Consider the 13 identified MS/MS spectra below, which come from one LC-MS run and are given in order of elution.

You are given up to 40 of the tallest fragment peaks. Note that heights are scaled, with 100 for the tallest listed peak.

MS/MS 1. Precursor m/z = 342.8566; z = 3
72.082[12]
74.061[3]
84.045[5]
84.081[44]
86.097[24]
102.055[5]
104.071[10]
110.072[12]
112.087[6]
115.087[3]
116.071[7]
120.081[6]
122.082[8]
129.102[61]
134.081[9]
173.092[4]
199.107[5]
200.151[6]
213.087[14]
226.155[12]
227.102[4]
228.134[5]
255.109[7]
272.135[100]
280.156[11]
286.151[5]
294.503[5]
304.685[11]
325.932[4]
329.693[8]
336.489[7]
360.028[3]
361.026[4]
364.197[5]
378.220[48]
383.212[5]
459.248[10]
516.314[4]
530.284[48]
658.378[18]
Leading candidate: RDPKAHRF (prob. 99%)
Interpreted peaks:
459.248: y3+
530.284: y4+
658.378: y5+
329.693: y5++
378.220: y6++
272.135: b2+
255.109: b2-NH3+
213.087: internal DP
226.155: internal PK
84.081: imm(K-NH3)
110.072: imm(H)
112.087: imm(R-NH3)
120.081: imm(F)

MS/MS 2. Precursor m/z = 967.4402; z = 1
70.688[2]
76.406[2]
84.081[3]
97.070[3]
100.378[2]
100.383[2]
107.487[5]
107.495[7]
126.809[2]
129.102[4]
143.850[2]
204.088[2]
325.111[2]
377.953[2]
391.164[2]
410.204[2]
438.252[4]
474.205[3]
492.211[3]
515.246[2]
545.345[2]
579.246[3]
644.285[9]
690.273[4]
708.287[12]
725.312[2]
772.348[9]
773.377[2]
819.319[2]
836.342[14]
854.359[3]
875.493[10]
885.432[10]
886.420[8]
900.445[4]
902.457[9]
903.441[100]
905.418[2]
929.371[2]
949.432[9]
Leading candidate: KDM(+15.99)TSEQL (prob. 99%)
Interpreted peaks:
391.164: b3+
492.211: b4+
579.246: b5+
708.287: b6+
836.342: b7+
474.205: b4-H2O+
515.246: b5-CH4SO+
644.285: b6-CH4SO+
690.273: b6-H2O+
772.348: b7-CH4SO+
819.319: b7-NH3+
903.441: parent-CH4SO+
949.432: parent-H2O+
84.081: imm(K-NH3)

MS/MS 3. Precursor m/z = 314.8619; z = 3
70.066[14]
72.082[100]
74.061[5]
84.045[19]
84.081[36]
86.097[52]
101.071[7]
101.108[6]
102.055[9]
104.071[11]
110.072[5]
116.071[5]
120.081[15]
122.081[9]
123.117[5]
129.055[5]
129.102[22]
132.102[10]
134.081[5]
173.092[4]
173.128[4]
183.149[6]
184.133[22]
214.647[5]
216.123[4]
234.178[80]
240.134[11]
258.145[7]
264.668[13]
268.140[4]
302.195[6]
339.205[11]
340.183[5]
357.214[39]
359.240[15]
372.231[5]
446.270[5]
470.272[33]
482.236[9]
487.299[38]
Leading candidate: KEVVQRAL (prob. 99%)
Interpreted peaks:
132.102: y1+
359.240: y3+
487.299: y4+
258.145: b2+
357.214: b3+
470.272: y4-NH3+
240.134: b2-H2O+
339.205: b3-H2O+
101.108: a1+
72.082: imm(V)
84.045: imm(E-H2O)
84.081: imm(K-NH3)
86.097: imm(L/I)
101.071: imm(Q)
102.055: imm(E)

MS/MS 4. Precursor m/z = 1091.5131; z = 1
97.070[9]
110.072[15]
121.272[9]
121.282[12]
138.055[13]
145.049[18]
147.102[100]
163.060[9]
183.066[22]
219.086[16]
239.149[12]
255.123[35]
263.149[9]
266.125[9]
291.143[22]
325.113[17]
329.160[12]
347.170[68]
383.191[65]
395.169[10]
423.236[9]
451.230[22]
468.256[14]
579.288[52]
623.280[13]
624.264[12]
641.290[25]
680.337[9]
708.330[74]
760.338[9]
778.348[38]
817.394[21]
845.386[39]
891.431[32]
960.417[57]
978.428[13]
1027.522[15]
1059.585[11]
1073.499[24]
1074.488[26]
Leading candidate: AELHQEHDL (prob. 99%)
Interpreted peaks:
641.290: y5+
778.348: y6+
891.431: y7+
451.230: b4+
579.288: b5+
708.330: b6+
845.386: b7+
960.417: b8+
623.280: y5-H2O+
624.264: y5-NH3+
760.338: y6-H2O+
423.236: a4+
680.337: a6+
817.394: a7+
1073.499: parent-H2O+
1074.488: parent-NH3+
266.125: internal HQ
395.169: internal HQE
110.072: imm(H)

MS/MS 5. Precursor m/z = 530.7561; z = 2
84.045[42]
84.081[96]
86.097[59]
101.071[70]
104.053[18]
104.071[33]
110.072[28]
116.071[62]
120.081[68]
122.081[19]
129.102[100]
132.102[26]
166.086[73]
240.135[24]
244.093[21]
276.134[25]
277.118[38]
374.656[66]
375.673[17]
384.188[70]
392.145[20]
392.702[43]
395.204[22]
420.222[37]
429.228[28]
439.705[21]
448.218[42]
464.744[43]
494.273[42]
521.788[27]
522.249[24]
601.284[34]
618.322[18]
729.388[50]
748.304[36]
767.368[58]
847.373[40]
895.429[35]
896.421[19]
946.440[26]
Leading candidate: KEHVGTDQF (prob. 99%)
Interpreted peaks:
166.086: y1+
395.204: b3+
494.273: b4+
767.368: b7+
384.188: b7++
895.429: b8+
448.218: b8++
276.134: y2-H2O+
277.118: y2-NH3+
392.145: y3-NH3+
240.135: b2-H2O+
375.673: b7-NH3++
439.705: b8-NH3++
522.249: parent-NH3++
84.045: imm(E-H2O)
84.081: imm(K-NH3)
101.071: imm(Q)
110.072: imm(H)
120.081: imm(F)

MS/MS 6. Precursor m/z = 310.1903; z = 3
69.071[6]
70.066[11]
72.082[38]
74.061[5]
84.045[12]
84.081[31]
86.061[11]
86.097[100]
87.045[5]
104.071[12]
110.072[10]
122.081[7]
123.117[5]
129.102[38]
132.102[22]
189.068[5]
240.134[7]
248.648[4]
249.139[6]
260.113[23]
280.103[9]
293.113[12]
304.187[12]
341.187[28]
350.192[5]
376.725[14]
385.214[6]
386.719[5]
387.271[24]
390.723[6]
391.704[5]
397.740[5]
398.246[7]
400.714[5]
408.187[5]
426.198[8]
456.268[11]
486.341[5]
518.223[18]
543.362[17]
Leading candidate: QEKGVRVL (prob. 99%)
Interpreted peaks:
132.102: y1+
387.271: y3+
486.341: y4+
543.362: y5+
426.198: b4-NH3+
341.187: b6-NH3++
390.723: b7-NH3++
304.187: parent-H2O+++
72.082: imm(V)
84.045: imm(E-H2O)
84.081: imm(K-NH3)
86.097: imm(L/I)

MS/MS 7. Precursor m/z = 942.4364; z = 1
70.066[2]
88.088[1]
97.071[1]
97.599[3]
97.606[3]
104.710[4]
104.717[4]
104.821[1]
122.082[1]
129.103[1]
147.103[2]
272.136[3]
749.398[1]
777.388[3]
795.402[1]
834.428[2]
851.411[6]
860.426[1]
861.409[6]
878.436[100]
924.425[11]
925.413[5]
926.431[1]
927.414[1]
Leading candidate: RDFTVSAM(+15.99) (prob. 90%)
Interpreted peaks:
272.136: b2+
777.388: b7+
749.398: a7+
878.436: parent-CH4SO+
924.425: parent-H2O+
925.413: parent-NH3+

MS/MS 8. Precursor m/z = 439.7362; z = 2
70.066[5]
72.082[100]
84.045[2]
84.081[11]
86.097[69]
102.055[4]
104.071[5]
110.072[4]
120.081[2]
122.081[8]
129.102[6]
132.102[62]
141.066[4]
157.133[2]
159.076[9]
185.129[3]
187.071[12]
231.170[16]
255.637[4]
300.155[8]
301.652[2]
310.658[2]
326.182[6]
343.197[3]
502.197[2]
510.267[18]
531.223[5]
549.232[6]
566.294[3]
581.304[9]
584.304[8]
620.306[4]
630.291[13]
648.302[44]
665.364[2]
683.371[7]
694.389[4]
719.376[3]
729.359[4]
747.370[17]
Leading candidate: KDM(+15.99)GTVVL (prob. 90%)
Interpreted peaks:
132.102: y1+
231.170: y2+
549.232: b5+
648.302: b6+
747.370: b7+
531.223: b5-H2O+
584.304: b6-CH4SO+
630.291: b6-H2O+
683.371: b7-CH4SO+
729.359: b7-H2O+
620.306: a6+
719.376: a7+
141.066: internal GT-H2O
159.076: internal GT
72.082: imm(V)
84.081: imm(K-NH3)
86.097: imm(L/I)
Likely also present: GELAPSHGL/2 at m/z 440.73, with b2+ 187.071, b3+ 300.155, y3+ 326.182, y5+ 510.267, y6+ 581.304, y7+ 694.389

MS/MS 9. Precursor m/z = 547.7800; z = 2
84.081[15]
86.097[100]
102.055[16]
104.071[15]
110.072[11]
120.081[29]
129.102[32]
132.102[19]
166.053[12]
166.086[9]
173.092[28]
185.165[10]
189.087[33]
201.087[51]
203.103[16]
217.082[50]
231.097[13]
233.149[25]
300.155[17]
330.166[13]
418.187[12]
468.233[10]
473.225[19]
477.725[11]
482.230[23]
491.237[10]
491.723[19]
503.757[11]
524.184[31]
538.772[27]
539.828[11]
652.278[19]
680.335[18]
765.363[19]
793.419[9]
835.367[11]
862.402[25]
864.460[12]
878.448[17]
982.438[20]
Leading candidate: TEM(+15.99)LTRNTL (prob. 90%)
Interpreted peaks:
132.102: y1+
233.149: y2+
864.460: y7+
231.097: b2+
862.402: b7+
482.230: b8++
330.166: y3-NH3+
473.225: b8-H2O++
203.103: a2+
538.772: parent-H2O++
86.097: imm(L/I)
102.055: imm(E)

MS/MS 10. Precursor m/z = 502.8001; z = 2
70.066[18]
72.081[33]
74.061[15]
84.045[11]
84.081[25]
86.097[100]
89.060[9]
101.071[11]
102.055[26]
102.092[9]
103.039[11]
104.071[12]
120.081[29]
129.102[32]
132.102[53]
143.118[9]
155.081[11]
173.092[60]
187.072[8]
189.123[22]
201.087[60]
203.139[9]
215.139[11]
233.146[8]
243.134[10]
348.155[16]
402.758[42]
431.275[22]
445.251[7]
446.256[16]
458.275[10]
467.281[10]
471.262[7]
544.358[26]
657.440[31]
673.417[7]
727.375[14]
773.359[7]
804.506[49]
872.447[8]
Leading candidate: AEFLQRKL (prob. 99%)
Interpreted peaks:
132.102: y1+
544.358: y4+
657.440: y5+
804.506: y6+
402.758: y6++
467.281: y7++
201.087: b2+
348.155: b3+
458.275: y7-H2O++
173.092: a2+
84.045: imm(E-H2O)
84.081: imm(K-NH3)
86.097: imm(L/I)
101.071: imm(Q)
102.055: imm(E)
120.081: imm(F)

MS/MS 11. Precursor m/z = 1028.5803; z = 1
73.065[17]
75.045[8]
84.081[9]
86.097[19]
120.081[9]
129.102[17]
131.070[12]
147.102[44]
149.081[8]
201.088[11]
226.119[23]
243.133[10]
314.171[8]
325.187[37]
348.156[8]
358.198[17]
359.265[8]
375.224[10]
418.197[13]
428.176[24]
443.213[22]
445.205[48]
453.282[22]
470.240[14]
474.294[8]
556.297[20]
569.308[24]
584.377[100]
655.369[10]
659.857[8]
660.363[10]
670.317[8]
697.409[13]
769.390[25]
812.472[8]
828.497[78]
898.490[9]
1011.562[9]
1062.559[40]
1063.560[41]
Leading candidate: AEPFPQVKL (prob. 99%)
Interpreted peaks:
359.265: y3+
584.377: y5+
828.497: y7+
201.088: b2+
445.205: b4+
670.317: b6+
769.390: b7+
1011.562: parent-NH3+
325.187: internal PQV
453.282: internal PQVK
470.240: internal PFPQ
569.308: internal PFPQV
84.081: imm(K-NH3)
86.097: imm(L/I)
120.081: imm(F)

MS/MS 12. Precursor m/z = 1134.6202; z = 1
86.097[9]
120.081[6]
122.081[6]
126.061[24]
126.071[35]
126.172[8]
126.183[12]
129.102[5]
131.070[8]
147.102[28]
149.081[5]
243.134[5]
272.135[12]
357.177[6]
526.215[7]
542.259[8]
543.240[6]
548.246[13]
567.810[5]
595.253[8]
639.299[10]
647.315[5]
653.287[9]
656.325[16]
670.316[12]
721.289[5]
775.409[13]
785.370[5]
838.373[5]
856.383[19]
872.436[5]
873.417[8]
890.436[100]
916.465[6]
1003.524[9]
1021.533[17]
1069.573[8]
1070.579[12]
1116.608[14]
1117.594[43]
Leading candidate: RDFEVKDLL (prob. 99%)
Interpreted peaks:
272.135: b2+
548.246: b4+
647.315: b5+
775.409: b6+
890.436: b7+
1003.524: b8+
873.417: b7-NH3+
1116.608: parent-H2O+
1117.594: parent-NH3+
86.097: imm(L/I)
120.081: imm(F)

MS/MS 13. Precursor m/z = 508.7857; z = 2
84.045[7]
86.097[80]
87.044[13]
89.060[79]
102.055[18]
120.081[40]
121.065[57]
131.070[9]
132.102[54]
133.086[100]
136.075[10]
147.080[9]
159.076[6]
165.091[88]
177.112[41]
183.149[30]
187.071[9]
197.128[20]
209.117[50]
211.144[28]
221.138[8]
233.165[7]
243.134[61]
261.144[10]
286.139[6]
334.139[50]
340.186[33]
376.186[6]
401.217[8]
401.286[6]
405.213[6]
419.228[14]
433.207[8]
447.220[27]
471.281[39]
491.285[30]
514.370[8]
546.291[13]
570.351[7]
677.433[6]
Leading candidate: ADFIVPIEI (prob. 99%)
Interpreted peaks:
132.102: y1+
261.144: y2+
471.281: y4+
570.351: y5+
187.071: b2+
334.139: b3+
447.220: b4+
546.291: b5+
243.134: y2-H2O+
159.076: a2+
419.228: a4+
340.186: internal PIE
376.186: internal DFI
84.045: imm(E-H2O)
86.097: imm(L/I)
102.055: imm(E)
120.081: imm(F)

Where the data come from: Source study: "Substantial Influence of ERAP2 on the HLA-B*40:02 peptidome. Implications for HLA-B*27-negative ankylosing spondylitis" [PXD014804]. The analysed material came from Homo sapiens. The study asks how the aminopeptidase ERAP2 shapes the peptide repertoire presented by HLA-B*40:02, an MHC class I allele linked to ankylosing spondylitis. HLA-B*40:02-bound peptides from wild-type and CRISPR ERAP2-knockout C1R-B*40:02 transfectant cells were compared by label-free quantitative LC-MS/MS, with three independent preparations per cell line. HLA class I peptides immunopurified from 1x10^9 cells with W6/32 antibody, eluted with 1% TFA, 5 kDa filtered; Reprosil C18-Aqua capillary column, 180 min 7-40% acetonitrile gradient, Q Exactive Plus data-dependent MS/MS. Sample conditions: strain: HMy2.C1R transfected with HLA-B*40:02; material: B lymphoblastoid cells; extract: HLA class I-bound peptides (W6/32 immunoaffinity, acid elution). The peptides went into the measurement without being digested by a protease. Fragmentation mode: HCD.